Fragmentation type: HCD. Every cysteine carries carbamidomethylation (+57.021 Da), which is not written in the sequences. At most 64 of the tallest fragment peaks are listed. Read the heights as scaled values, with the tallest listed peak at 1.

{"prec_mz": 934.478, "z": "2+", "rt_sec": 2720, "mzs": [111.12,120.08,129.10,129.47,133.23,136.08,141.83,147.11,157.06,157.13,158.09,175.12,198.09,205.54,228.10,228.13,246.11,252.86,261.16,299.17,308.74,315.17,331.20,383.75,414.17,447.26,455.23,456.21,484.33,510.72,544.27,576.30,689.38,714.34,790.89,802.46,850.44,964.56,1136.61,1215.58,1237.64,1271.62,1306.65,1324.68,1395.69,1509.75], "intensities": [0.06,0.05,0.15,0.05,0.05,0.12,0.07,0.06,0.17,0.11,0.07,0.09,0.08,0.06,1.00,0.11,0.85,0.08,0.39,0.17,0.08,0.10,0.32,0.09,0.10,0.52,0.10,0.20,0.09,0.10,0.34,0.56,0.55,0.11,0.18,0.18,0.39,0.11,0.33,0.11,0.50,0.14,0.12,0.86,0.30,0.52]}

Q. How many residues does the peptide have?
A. 18 amino acid residues.

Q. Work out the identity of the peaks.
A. 147.11 = y1 +K, 261.16 = y2 +N, 447.26 = y4 +SV, 576.30 = y5 +E, 689.38 = y6 +L, 802.46 = y7 +L, 1136.61 = y10 +GNY, 1237.64 = y11 +T, 1324.68 = y12 +S, 1509.75 = y14 +NA, 246.11 = b3 +SSA, 544.27 = b6 +INA, 129.10 = y1-H2O, 157.06 = b2-H2O, 228.10 = b3-H2O, 455.23 = b5-H2O, 456.21 = b5-NH3, 714.34 = b8-H2O, 228.13 = int. IN, 299.17 = int. AIN, 136.08 = imm Y

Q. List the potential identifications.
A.
#1 SSAINASTGNYLLESVNK, 99%

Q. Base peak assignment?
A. m/z 228.10 is b3-H2O: the first 3 residues (SSA), charge 1+ after loss of water.

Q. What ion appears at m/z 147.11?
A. You are looking at y1 at m/z 147.11, which corresponds to the last residue (K), charge 1+.